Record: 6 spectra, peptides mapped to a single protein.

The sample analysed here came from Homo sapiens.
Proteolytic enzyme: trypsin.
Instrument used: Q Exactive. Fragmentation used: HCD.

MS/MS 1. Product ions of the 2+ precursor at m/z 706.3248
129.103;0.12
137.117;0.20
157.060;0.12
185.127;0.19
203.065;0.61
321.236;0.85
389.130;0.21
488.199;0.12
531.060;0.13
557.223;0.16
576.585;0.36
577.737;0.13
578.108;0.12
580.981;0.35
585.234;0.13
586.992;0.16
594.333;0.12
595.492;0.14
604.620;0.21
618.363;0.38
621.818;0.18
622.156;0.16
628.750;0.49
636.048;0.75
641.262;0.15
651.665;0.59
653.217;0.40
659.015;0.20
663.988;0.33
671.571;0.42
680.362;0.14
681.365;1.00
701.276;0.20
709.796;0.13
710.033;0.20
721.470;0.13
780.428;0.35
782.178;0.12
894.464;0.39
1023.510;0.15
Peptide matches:
#1 SDADENVSASDK(+8)R(+10) - near certain
Assignments: y1 185.127 | b2 203.065 | y2 321.236 | b4 389.130 | y5 594.333 | y6 681.365 | y7 780.428 | y8 894.464 | y9 1023.510

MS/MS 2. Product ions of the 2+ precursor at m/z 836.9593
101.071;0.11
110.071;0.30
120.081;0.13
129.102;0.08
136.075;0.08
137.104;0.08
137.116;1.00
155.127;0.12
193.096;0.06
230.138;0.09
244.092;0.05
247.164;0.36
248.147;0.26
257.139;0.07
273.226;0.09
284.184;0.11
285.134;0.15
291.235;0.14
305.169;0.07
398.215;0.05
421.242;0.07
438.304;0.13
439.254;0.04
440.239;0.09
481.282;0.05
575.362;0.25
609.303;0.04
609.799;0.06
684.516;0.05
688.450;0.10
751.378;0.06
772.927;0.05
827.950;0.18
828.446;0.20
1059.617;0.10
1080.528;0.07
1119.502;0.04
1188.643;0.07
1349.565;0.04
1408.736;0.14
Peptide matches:
#1 QK(+8)GYEEEIIHFK(+8)K(+8) - near certain
Assignments: a1 101.071 | imm(H) 110.071 | imm(F) 120.081 | imm(Y) 136.075 | y1-H2O 137.116 | y1 155.127 | b2-H2O 247.164 | b2-NH3 248.147 | int. HF-CO 257.139 | y2-H2O 273.226 | int. FK(+8) 284.184 | int. HF 285.134 | y2 291.235 | b3-NH3 305.169 | int. IHF 398.215 | int. HFK(+8) 421.242 | y3 438.304 | y4 575.362 | b10-H2O²⁺ 609.303 | b10-NH3²⁺ 609.799 | y5 688.450 | b12-NH3²⁺ 751.378 | y12²⁺ 772.927 | p-H2O²⁺ 827.950 | p-NH3²⁺ 828.446 | y8 1059.617 | y9 1188.643 | y11 1408.736

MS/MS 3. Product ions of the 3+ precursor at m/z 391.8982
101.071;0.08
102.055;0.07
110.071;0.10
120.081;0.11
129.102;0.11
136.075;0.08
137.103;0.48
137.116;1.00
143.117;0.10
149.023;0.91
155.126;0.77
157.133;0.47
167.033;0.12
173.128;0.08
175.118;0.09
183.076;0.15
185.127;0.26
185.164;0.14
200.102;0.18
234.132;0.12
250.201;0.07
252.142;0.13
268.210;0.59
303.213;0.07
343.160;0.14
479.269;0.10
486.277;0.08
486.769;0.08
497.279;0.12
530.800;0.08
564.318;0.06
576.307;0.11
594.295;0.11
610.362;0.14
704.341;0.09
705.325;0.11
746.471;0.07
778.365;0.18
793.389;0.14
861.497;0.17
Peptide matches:
#1 IAQDK(+8)LNDIK(+8) - near certain
Assignments: imm(Q) 101.071 | y1-H2O 137.116 | y1 155.126 | a2 157.133 | b2 185.127 | y2-H2O 250.201 | y2 268.210 | int. LND 343.160 | y4-H2O 479.269 | y8-H2O²⁺ 486.277 | y8-NH3²⁺ 486.769 | y4 497.279 | y9²⁺ 530.800 | b5 564.318 | y5 610.362 | y6 746.471 | y7 861.497

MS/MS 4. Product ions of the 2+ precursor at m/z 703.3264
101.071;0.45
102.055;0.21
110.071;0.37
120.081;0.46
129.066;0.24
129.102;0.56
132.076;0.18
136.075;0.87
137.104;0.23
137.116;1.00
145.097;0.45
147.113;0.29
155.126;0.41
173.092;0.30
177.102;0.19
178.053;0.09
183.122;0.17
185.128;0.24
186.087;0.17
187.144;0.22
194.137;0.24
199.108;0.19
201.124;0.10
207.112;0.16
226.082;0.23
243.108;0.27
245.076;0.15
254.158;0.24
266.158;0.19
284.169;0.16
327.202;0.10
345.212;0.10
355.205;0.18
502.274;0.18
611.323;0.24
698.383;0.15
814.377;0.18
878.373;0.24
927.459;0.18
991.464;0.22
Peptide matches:
#1 TANQLM(ox)NDFAEK(+8) - near certain
Assignments: imm(Q) 101.071 | imm(E) 102.055 | imm(F) 120.081 | y1-H2O 137.116 | a2 145.097 | y1 155.126 | b2 173.092 | y2-H2O 266.158 | y2 284.169 | y3 355.205 | y4 502.274 | y7-CH4SO 814.377 | y7 878.373 | y8-CH4SO 927.459 | y8 991.464

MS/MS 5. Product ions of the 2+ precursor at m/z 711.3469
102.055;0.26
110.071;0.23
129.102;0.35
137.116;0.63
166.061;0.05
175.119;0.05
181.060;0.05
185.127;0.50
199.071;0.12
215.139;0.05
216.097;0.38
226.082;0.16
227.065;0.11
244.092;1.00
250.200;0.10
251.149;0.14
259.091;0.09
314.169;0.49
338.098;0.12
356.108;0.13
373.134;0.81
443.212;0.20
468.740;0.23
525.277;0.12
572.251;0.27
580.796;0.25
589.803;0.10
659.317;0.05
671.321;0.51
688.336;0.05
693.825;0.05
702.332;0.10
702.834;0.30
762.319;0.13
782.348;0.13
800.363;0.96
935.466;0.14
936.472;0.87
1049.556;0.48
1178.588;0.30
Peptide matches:
#1 NEELK(+8)EVEEER(+10) - near certain
Assignments: imm(E) 102.055 | y1 185.127 | a2 216.097 | b2-H2O 226.082 | b2-NH3 227.065 | b2 244.092 | int. LK(+8) 250.200 | int. EE 259.091 | y2 314.169 | b3-NH3 356.108 | b3 373.134 | y3 443.212 | y7²⁺ 468.740 | y8²⁺ 525.277 | y4 572.251 | y9-H2O²⁺ 580.796 | y9²⁺ 589.803 | y5 671.321 | p-NH3²⁺ 702.834 | y6-H2O 782.348 | y6 800.363 | y7 936.472 | y8 1049.556 | y9 1178.588

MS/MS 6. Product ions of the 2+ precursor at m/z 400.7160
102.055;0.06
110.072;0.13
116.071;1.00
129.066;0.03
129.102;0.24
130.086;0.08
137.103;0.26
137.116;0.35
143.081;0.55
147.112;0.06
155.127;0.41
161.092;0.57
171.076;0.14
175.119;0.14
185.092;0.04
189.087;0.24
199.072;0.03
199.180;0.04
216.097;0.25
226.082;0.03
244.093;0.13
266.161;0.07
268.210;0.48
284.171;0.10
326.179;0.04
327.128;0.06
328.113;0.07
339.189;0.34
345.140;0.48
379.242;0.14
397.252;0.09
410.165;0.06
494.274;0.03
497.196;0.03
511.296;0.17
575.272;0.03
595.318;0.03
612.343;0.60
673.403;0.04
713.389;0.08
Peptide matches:
#1 STTNELK(+8) - near certain
Assignments: imm(E) 102.055 | y1-H2O 137.116 | y1 155.127 | a2 161.092 | b2-H2O 171.076 | b2 189.087 | y2 268.210 | int. TNE-H2O 327.128 | int. TNE 345.140 | y3-H2O 379.242 | y3 397.252 | y4-NH3 494.274 | y4 511.296 | y5-NH3 595.318 | y5 612.343 | y6 713.389

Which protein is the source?
DNA repair protein RAD50 (RAD50, Q92878).

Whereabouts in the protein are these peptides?
TANQLMNDFAEK (410-421), STTNELK (865-871), IAQDKLNDIK (939-948), NEELKEVEEER (1028-1038), QKGYEEEIIHFKK (1078-1090), SDADENVSASDKR (1167-1179).

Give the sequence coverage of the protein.
66 of 1312 residues (5%).